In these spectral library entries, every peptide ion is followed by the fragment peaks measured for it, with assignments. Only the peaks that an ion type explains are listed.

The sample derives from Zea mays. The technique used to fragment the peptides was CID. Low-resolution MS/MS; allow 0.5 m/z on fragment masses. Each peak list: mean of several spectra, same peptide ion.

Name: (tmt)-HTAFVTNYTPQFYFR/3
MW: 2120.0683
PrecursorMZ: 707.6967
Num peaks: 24
343.71 60 b4^2+
429.34 183 y6^2+
443.85 129 b6^2+
479.77 66 y7^2+
485.53 110 y3
500.97 343 b7^2+
539.55 190 b3
582.35 888 b8^2+
615.38 159 y4-NH3
623.88 475 b9-H2O^2+
632.69 779 b9^2+ or y4
681.27 468 b10^2+
745.66 120 b11^2+
760.63 118 y5
785.43 219 b5
786.57 57 b5 isotope
857.44 999 y6
858.44 135 y6 isotope
886.74 75 b6
900.39 179 b13^2+
958.49 461 y7
959.50 129 y7 isotope
974.17 103 b14^2+
1121.60 131 y8
Conf.: secure, 99%

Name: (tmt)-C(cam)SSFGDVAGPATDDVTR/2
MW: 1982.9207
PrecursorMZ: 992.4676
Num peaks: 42
362.23 30 a1
375.22 102 y3
449.37 20 a2
477.32 39 b2
490.32 195 y4
491.40 17 y4 isotope
546.28 16 b3-H2O
564.32 38 b3
605.27 16 y5
683.47 47 a4
693.34 18 b4-H2O
711.38 62 b4
768.25 40 b5
856.49 34 y8-H2O
874.41 80 y8
883.37 999 b6
884.51 249 b6 isotope
914.45 27 y9-NH3
931.53 170 y9
932.59 51 y9 isotope
1053.44 141 b8
1054.56 90 b8 isotope
1101.57 663 y11
1102.56 229 y11 isotope
1110.45 104 b9
1111.57 32 b9 isotope
1216.64 26 y12
1273.55 67 y13
1274.61 28 y13 isotope
1278.61 33 b11
1279.63 17 b11 isotope
1420.65 42 y14
1421.66 26 y14 isotope
1476.72 21 b13-H2O
1494.62 102 b13
1495.67 79 b13 isotope
1507.56 32 y15
1594.71 62 y16
1595.78 35 y16 isotope
1609.63 100 b14
1610.83 45 b14 isotope
1708.75 22 b15
Conf.: secure, 99%

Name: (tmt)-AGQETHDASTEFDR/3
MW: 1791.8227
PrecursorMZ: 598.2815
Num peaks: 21
413.28 191 y7^2+
427.26 195 b6^2+
437.11 186 y3
484.74 999 b7^2+
520.41 545 b8^2+
539.52 278 y9^2+
615.30 694 b4
616.24 106 b4 isotope
667.33 232 y5
678.85 158 b11^2+
688.33 124 a5
698.38 216 b5-H2O
716.42 569 b5
717.46 127 b5 isotope
754.28 532 y6
755.47 112 y6 isotope
800.77 80 b13-H2O^2+
825.36 683 y7
826.34 197 y7 isotope
940.39 722 y8
941.43 340 y8 isotope
Conf.: secure, 99%

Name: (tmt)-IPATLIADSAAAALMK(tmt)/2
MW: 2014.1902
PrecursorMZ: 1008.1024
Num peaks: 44
315.31 118 a1
343.24 408 b1
376.41 232 y1
507.33 283 y2
612.45 154 b4
620.42 237 y3
621.50 56 y3 isotope
691.47 274 y4
692.55 78 y4 isotope
707.37 91 b5-H2O
725.45 263 b5
726.46 72 b5 isotope
762.51 317 y5
763.42 53 y5 isotope
833.60 288 y6
834.61 119 y6 isotope
838.52 357 b6
839.72 72 b6 isotope
904.42 133 y7
909.52 160 b7
910.59 116 b7 isotope
973.61 48 y8-H2O
1024.61 130 b8
1025.71 41 b8 isotope
1106.53 186 y9
1107.66 95 y9 isotope
1111.69 51 b9
1164.66 58 b10-H2O
1177.66 373 y10
1178.65 159 y10 isotope
1182.61 57 b10
1253.58 172 b11
1254.56 56 b11 isotope
1290.70 264 y11
1291.62 133 y11 isotope
1296.83 40 a12
1324.65 203 b12
1325.69 56 b12 isotope
1395.76 127 b13
1396.70 62 b13 isotope
1654.99 81 y15-H2O
1656.05 56 y15-H2O isotope
1673.11 999 y15
1673.99 480 y15 isotope
Conf.: secure, 99%

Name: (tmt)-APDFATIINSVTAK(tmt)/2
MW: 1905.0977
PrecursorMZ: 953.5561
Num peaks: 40
301.12 171 b1
376.40 238 y1
447.35 137 y2
513.26 999 b3
514.26 272 b3 isotope
548.47 409 y3
647.49 127 y4
660.33 190 b4
661.36 91 b4 isotope
731.44 169 b5
732.54 60 b5 isotope
734.55 151 y5
814.59 230 b6-H2O
815.45 88 b6-H2O isotope
831.41 84 y6-NH3
832.50 241 b6
848.49 418 y6
849.50 155 y6 isotope
927.42 112 b7-H2O
961.75 78 y7
1058.62 211 b8
1059.64 107 b8 isotope
1074.60 210 y8
1075.76 66 y8 isotope
1172.70 88 b9
1173.62 58 b9 isotope
1175.79 203 y9
1176.82 108 y9 isotope
1241.59 87 b10-H2O
1246.80 136 y10
1247.86 77 y10 isotope
1259.68 75 b10
1341.87 101 b11-NH3
1358.74 60 b11
1394.06 537 y11
1394.95 151 y11 isotope
1513.79 57 b13-NH3
1530.71 73 b13
1605.91 484 y13
1606.89 321 y13 isotope
Conf.: secure, 99%